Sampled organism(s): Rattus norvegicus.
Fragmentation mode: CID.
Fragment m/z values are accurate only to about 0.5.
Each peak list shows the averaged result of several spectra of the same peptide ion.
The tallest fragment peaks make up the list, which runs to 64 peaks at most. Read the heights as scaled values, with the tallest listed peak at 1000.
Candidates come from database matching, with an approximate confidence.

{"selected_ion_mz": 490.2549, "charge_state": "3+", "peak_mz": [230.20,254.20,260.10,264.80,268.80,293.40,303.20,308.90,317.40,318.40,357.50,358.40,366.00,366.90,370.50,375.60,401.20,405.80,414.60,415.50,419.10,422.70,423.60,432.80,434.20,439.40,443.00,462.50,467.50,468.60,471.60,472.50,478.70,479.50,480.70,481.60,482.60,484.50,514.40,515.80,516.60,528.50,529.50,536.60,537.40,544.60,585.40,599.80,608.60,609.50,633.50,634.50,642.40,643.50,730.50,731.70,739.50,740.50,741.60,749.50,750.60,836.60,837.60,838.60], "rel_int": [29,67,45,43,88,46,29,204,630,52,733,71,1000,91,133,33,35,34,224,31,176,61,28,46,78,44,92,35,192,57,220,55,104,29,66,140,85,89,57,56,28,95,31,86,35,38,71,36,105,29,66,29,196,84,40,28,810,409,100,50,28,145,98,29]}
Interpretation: ERVISPGPNSQER, probability 70%
Ions assigned: 317.40 -> y5^2 | 366.00 -> y6^2 | 443.00 -> y8^2 | 585.40 -> b5 | 739.50 -> b7 | 370.50 -> b7^2 | 836.60 -> b8 | 419.10 -> b8^2 | 484.50 -> p-18^3 | 740.50 -> b7 13C | 837.60 -> b8 13C